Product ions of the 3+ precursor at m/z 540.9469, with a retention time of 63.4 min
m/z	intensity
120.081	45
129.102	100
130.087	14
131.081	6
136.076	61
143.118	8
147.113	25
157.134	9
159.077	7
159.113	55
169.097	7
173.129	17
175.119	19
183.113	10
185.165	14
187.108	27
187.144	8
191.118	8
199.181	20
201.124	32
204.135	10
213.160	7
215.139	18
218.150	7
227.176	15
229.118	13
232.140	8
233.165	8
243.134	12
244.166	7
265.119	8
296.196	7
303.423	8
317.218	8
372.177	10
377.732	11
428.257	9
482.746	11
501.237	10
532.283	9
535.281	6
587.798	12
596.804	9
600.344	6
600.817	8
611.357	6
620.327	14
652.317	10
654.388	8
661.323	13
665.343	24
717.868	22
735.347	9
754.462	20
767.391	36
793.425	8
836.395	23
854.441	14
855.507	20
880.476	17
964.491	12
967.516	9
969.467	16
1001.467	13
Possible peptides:
1) SVLEEVKTC[Carbamidomethyl]TLEGR 99%
Mods: carbamidomethylation on C9
Molecular formula: C67H117N19O25S
Calculated monoisotopic mass: 1619.8189 Da
Precursor mass error: -0.0 ppm
Intensity explained: 25%
Bonds covered: 9 of 13
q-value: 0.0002
Protein match: Lethal(2) giant larvae protein-like 1 (Llgl1, A0A2B4RN89)
Taxon: Stylophora pistillata
Ion assignments:
120.081	45	?
129.102	100	?
130.087	14	?
131.081	6	?
136.076	61	?
143.118	8	?
147.113	25	?
157.134	9	?
159.077	7	?
159.113	55	a2
169.097	7	b2-H2O
173.129	17	?
175.119	19	y1
183.113	10	?
185.165	14	?
187.108	27	b2
187.144	8	?
191.118	8	?
199.181	20	?
201.124	32	?
204.135	10	?
213.160	7	?
215.139	18	?
218.150	7	?
227.176	15	?
229.118	13	?
232.140	8	y2
233.165	8	?
243.134	12	?
244.166	7	?
265.119	8	?
296.196	7	?
303.423	8	?
317.218	8	?
372.177	10	int LEE
377.732	11	?
428.257	9	?
482.746	11	y8 2+
501.237	10	?
532.283	9	y9 2+
535.281	6	?
587.798	12	y10-H2O 2+
596.804	9	y10 2+
600.344	6	?
600.817	8	?
611.357	6	?
620.327	14	?
652.317	10	y11-H2O 2+
654.388	8	?
661.323	13	y11 2+
665.343	24	?
717.868	22	y12 2+
735.347	9	y6
754.462	20	?
767.391	36	?
793.425	8	?
836.395	23	y7
854.441	14	?
855.507	20	?
880.476	17	?
964.491	12	y8
967.516	9	?
969.467	16	?
1001.467	13	?

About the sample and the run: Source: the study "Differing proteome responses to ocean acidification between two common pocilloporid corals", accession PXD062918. The sample was obtained from Stylophora pistillata. Sample conditions: material: whole body tissue; treatment: seawater pCO2 ~480 ppm (control); time: 62 days; medium: seawater at 28 C; method: Q Exactive HF, label-free. The protease used was trypsin. The method of fragmentation was HCD.